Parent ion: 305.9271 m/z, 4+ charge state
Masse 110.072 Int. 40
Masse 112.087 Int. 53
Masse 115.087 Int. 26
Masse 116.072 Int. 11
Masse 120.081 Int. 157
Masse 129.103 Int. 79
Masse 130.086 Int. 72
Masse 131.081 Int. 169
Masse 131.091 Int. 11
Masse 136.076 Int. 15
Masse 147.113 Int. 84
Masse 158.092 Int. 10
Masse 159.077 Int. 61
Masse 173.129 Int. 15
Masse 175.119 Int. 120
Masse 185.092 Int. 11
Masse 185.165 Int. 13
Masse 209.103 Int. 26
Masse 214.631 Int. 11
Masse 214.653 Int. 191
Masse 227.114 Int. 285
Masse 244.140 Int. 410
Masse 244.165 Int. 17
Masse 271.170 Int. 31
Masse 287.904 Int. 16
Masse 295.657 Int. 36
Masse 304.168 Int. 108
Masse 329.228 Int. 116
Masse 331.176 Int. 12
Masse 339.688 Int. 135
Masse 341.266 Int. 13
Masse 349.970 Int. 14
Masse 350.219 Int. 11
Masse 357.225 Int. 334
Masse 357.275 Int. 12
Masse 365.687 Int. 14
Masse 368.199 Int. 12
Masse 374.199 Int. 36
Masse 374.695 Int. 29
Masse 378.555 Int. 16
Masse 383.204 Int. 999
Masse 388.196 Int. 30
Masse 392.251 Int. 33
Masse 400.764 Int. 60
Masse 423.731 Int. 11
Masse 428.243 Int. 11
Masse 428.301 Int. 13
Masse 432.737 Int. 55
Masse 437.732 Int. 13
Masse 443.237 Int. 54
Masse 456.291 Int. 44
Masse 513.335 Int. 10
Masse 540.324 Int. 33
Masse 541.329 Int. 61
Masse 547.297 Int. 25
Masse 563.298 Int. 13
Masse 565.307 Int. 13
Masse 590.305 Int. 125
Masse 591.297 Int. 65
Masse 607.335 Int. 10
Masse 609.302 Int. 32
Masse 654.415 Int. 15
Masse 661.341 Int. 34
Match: SRLVSAFRER (confidence 99%)
Molecular formula: C52H89N19O15 | Calculated mass: 1219.6786 Da | Mass error: +0.6 ppm | Intensity explained: 74% | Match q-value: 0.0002 | From protein: Glutamate decarboxylase 1 (Gad1, P48318) | Protein positions: 60-69 | Protein's organism: Mus musculus | Neutral mass: 1219.679 Da | Order not shown by the fragments: F7-E9
Assignments:
| m/z | ion |
|---|---|
| 383.204 | y6^2 |
| 244.140 | b2 |
| 357.225 | b3 |
| 227.114 | b2-17 |
| 131.081 | int SA-28 |
| 120.081 | F immonium |
| 339.688 | y5^2 |
| 590.305 | y4-17 |
| 175.119 | y1 |
| 329.228 | a3 |
| 304.168 | y4^2 |
| 159.077 | int SA |
| 432.737 | y7^2 |
| 443.237 | y3-17 |
| 112.087 | R-17 immonium |
| 456.291 | b4 |
| 295.657 | y4-17^2 |
| 374.199 | y6-18^2 |
| 661.341 | y5-17 |
| 378.555 | y9^3 |
| 428.301 | a4 |
| 331.176 | y5-17^2 |
| 423.731 | y7-18^2 |
| 607.335 | y4 |
| 158.092 | y1-17 |

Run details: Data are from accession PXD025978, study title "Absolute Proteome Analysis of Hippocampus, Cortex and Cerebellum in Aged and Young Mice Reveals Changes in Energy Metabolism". The sample derives from Mus musculus. Recorded for this sample: strain: C57BL/10J; extract: SDS lysate, MED FASP LysC and trypsin digest. Digestion protease: trypsin. The instrument in this experiment was Q Exactive HF; ions were fragmented by HCD.